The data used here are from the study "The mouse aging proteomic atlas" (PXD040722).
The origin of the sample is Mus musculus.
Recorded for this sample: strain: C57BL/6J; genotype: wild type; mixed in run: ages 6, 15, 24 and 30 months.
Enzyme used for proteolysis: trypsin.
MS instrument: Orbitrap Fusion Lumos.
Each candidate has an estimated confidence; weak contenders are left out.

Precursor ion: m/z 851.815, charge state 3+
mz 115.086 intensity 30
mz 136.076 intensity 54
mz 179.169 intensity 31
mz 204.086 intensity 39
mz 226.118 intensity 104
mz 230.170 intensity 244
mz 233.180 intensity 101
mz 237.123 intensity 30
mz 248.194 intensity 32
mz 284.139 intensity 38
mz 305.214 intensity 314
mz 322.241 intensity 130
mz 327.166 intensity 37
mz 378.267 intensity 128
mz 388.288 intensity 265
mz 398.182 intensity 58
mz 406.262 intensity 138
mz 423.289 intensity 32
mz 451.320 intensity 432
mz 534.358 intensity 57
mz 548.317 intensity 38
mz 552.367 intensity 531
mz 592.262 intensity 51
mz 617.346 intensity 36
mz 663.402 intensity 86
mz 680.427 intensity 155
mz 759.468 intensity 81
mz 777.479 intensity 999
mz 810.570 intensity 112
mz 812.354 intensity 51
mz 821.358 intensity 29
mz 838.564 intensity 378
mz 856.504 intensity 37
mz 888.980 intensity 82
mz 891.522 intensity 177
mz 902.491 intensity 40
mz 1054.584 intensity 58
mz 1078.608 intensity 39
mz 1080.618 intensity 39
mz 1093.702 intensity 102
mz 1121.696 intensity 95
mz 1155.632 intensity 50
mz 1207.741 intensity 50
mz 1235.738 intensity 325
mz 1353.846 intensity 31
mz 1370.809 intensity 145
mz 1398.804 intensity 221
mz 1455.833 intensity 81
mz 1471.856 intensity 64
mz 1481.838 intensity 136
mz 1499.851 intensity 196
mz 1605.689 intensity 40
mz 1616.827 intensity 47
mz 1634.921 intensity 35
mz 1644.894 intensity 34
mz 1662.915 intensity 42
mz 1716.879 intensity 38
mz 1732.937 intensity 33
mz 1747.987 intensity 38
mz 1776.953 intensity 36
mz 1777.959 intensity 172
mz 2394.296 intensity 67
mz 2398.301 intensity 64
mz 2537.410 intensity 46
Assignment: (tmtpro)-TK(tmtpro)PWNYTYNPQTK(tmtpro) (0.99)
Elemental formula: C100[13C]21H184N22[15N]6O31; Explained intensity: 74%; Bonds covered: 11 of 12; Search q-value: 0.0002; Species: Mus musculus; Stretches of unproven order: P3-W4
Fragment assignments: imm. Y = 136.08 | internal PQ = 226.12 | internal PW = 284.14 | intact tag = 305.21 | internal PQT = 327.17 | a1 = 378.27 | internal PWN = 398.18 | b1 = 406.26 | y1 = 451.32 | y2-H2O = 534.36 | y2 = 552.37 | y3-NH3 = 663.40 | y3 = 680.43 | y4-H2O = 759.47 | y4 = 777.48 | a2 = 810.57 | b2 = 838.56 | b9 2+ = 888.98 | y5 = 891.52 | y6 = 1054.58 | a4 = 1093.70 | b4 = 1121.70 | y7 = 1155.63 | a5 = 1207.74 | b5 = 1235.74 | a6 = 1370.81 | b6 = 1398.80 | a7 = 1471.86 | b7-H2O = 1481.84 | b7 = 1499.85 | a8 = 1634.92 | b8-H2O = 1644.89 | b8 = 1662.92 | b9 = 1776.95